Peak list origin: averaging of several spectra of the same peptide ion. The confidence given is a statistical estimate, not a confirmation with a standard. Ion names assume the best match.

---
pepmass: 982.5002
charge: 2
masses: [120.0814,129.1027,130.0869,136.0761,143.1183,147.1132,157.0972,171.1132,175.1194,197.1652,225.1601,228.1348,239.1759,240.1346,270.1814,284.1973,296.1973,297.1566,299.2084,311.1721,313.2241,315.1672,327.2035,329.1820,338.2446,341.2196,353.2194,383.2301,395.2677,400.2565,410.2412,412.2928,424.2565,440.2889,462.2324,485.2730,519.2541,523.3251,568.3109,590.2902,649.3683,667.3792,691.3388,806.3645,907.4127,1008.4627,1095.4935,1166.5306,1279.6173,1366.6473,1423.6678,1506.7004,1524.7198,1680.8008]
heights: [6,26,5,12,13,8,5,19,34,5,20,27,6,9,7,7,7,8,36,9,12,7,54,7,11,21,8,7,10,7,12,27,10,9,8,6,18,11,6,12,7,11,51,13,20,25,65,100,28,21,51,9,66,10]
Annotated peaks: 129.1027 [internal GV-CO], 143.1183 [a2], 157.0972 [internal GV], 171.1132 [b2], 175.1194 [y1], 228.1348 [internal GIG], 270.1814 [internal IGV], 284.1973 [b3], 313.2241 [a4], 315.1672 [internal GVTG], 327.2035 [internal GIGV], 329.1820 [internal GSIA], 341.2196 [b4], 412.2928 [a5], 440.2889 [b5], 462.2324 [y4], 519.2541 [y5], 523.3251 [b6-H2O], 590.2902 [y6], 667.3792 [b8-H2O], 691.3388 [y7], 806.3645 [y8], 907.4127 [y9], 1008.4627 [y10], 1095.4935 [y11], 1166.5306 [y12], 1279.6173 [y13], 1366.6473 [y14], 1423.6678 [y15], 1506.7004 [y16-H2O], 1524.7198 [y16], 1680.8008 [y18]
Likeliest peptide: IGIGVTGSIASTTDTAGGTER [99%]
Formula: C80H138N24O33; Backbone bonds with an ion: 17 of 20; Residues the ladder does not order: I1-G2, G18-E20

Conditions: The sample under study is from Escherichia coli. Fragmentation = HCD.